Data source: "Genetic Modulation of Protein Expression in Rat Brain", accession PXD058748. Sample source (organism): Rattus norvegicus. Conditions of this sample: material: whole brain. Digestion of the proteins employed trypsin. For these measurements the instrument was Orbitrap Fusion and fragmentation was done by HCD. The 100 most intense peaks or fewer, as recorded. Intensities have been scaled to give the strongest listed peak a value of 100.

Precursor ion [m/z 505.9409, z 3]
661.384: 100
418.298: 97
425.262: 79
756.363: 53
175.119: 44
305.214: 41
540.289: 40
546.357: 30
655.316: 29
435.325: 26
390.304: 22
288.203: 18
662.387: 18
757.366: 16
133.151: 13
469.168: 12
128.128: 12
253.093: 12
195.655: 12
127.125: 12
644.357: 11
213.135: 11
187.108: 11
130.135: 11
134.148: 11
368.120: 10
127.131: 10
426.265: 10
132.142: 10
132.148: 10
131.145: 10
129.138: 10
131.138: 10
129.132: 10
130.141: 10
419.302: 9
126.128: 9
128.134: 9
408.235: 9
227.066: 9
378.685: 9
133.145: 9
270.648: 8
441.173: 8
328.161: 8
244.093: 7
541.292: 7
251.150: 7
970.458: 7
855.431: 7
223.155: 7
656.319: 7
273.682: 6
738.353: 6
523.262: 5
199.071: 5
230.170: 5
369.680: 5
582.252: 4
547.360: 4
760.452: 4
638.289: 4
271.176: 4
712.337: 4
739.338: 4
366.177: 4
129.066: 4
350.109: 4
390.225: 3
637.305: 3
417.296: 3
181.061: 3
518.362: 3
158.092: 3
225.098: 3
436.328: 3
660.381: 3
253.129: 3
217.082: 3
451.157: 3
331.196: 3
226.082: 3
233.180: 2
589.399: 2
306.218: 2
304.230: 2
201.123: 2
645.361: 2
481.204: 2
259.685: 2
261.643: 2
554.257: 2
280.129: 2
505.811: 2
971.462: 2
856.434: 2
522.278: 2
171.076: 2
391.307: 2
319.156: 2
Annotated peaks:
  175.119 y1 +R
  288.203 y2 +I
  425.262 y3 +H
  213.135 y3(2+)
  540.289 y4 +D
  270.648 y4(2+)
  655.316 y5 +D
  328.161 y5(2+)
  756.363 y6 +T
  378.685 y6(2+)
  855.431 y7 +V
  970.458 y8 +D
  418.298 b1 +[+304.2071]-L
  546.357 b2 +Q
  661.384 b3 +D
  760.452 b4 +V
  158.092 y1-NH3
  271.176 y2-NH3
  408.235 y3-NH3
  522.278 y4-H2O
  523.262 y4-NH3
  261.643 y4-H2O(2+)
  637.305 y5-H2O
  638.289 y5-NH3
  319.156 y5-H2O(2+)
  738.353 y6-H2O
  739.338 y6-NH3
  369.680 y6-H2O(2+)
  644.357 b3-NH3
  390.304 a1
  518.362 a2
  199.071 int TD-H2O
  201.123 int VT
  217.082 int TD
  223.155 int HI-CO
  225.098 int DH-CO
  244.093 int QD
  251.150 int HI
  253.093 int DH
  366.177 int DHI
  368.120 int DDH
  469.168 int TDDH
  481.204 int DDHI
  305.214 intact tag
  126.128 reporter
  127.125 reporter
  127.131 reporter
  128.128 reporter
  128.134 reporter
  129.132 reporter
  129.138 reporter
  130.135 reporter
  130.141 reporter
  131.138 reporter
  131.145 reporter
  132.142 reporter
  132.148 reporter
  133.145 reporter
  133.151 reporter
  134.148 reporter
  306.218 intact tag 13C
  391.307 a1 13C
  419.302 b1 13C
  426.265 y3 13C
  541.292 y4 13C
  547.360 b2 13C
  645.361 b3-NH3 13C
  656.319 y5 13C
  662.387 b3 13C
  757.366 y6 13C
  856.434 y7 13C
  971.462 y8 13C
Interpretation: [+304.2071]-LQDVTDDHIR (confidence 0.99)
Mods: a TMTpro tag on the N-terminus; Elemental formula: C58[13C]7H107N17[15N]2O22; Mass error: -0.3 ppm; Cleavages seen: 9 of 9